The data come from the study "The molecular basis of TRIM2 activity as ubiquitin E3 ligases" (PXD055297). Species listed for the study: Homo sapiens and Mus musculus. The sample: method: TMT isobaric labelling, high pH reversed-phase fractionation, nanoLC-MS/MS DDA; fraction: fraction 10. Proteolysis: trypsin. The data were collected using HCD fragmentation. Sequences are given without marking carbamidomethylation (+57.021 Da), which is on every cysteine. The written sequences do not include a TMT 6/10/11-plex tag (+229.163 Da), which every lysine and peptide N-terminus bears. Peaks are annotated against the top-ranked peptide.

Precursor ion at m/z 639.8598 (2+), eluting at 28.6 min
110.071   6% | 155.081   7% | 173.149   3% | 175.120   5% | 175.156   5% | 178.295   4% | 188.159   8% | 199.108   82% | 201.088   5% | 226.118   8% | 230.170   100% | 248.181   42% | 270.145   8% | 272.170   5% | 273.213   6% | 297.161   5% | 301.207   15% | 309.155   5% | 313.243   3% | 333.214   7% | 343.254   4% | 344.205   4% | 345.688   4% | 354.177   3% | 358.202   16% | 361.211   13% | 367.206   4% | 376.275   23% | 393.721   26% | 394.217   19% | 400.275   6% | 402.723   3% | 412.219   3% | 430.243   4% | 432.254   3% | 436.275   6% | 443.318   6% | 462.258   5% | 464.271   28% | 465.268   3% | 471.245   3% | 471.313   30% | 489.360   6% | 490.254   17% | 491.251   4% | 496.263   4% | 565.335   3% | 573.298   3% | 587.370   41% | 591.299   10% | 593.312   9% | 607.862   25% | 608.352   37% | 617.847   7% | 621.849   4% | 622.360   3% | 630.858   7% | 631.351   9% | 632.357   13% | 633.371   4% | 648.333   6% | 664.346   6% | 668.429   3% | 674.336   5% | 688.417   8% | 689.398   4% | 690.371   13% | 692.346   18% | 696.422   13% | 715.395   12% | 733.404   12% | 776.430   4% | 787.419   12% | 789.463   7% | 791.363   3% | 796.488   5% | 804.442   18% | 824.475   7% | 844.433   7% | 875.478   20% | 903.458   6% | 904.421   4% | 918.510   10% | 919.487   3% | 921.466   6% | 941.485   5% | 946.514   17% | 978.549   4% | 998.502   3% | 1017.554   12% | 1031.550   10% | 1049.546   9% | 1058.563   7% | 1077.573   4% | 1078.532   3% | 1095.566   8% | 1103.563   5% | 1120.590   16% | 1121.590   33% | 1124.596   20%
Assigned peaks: y1 +K 376.275; y3 +PN 587.370; y4 +T 688.417; y5 +T 789.463; y6 +E 918.510; b1 +M 361.211; b2 +E 490.254; b3 +T 591.299; b4 +T 692.346; b4-H2O 674.336; a1 333.214; a2 462.258; precursor-H2O^2 630.858; precursor-NH3^2 631.351; tag ion 230.170
Interpretation: METTPNK [very high]
Modified residues: only the fixed ones
Formula: C49[13C]8H97N11[15N]2O17S
Precursor mass error: -0.4 ppm
Protein: MKIAA1993 protein (Zbtb34, Q69Z45)
Location: 209-215
Measured neutral mass: 1277.705 Da